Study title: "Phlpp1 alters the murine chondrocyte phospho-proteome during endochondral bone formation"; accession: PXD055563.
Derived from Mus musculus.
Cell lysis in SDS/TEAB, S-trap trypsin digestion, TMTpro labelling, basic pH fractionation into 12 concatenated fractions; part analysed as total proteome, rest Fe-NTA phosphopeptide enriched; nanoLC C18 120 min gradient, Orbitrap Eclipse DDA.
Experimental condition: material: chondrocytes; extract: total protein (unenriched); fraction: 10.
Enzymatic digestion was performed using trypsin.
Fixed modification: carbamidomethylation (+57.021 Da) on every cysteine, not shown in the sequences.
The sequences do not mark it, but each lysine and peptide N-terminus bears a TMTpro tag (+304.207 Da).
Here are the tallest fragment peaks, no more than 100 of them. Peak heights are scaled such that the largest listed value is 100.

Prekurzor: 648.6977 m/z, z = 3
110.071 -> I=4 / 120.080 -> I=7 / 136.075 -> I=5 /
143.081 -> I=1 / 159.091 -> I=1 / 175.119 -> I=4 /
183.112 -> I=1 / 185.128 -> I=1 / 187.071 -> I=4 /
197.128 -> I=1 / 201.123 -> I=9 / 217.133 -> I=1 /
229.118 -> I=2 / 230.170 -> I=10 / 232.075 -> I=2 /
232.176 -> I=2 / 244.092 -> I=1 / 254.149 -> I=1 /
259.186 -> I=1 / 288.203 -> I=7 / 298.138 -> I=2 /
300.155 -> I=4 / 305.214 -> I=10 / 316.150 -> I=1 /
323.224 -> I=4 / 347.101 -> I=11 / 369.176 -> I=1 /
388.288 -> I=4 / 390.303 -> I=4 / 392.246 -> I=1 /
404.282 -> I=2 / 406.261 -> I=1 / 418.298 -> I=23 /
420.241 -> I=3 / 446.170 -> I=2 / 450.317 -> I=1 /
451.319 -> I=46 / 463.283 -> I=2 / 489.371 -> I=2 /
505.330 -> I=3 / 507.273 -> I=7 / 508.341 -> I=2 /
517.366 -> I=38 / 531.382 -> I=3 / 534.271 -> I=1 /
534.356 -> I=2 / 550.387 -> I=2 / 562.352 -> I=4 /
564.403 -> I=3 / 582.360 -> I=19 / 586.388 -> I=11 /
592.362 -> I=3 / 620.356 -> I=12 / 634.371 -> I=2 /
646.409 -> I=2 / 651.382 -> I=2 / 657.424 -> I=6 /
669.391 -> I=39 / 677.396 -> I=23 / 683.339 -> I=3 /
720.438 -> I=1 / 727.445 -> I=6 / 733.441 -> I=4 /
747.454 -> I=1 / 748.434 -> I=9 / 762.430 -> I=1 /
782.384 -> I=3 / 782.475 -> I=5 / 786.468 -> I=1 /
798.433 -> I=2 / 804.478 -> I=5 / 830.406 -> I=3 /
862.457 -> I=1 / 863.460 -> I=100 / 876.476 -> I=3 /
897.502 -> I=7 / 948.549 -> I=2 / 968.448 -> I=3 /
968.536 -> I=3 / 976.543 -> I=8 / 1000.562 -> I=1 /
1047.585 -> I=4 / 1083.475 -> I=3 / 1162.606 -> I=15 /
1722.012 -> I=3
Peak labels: 451.319 y1+ +K, 582.360 y2+ +M, 669.391 y3+ +S, 782.475 y4+ +I, 897.502 y5+ +D, 968.536 y6+ +A, 418.298 b1+ +L, 517.366 b2+ +V, 677.396 b3+ +C, 748.434 b4+ +A, 863.460 b5+ +D, 976.543 b6+ +I, 1047.585 b7+ +A, 1162.606 b8+ +D, 651.382 y3-H2O+, 390.303 a1+, 489.371 a2+, 720.438 a4+, 948.549 a6+, 183.112 internal IS-H2O, 185.128 internal IA, 187.071 internal AD, 201.123 internal IS, 229.118 internal DI, 232.075 internal CA, 298.138 internal DIS-H2O, 300.155 internal ADI, 316.150 internal DIS, 347.101 internal CAD, 446.170 internal VCAD, 305.214 tag ion
Assignment: LVCADIADISMK
Assignment confidence: high, 99%
Other possibilities: none
Elemental formula: C72[13C]14H148N16[15N]4O25S2; Monoisotopic mass: 1943.0717 Da; Bonds covered: 11 of 11; Protein's organism: Mus musculus; Order not shown by the fragments: none
Probably co-isolated: SLEQNVQLPAALLSR (3+, m/z 648.38): 175.119 y1+, 505.330 b2+, 634.371 b3+, 727.445 y7+, 762.430 b4+, 876.476 b5+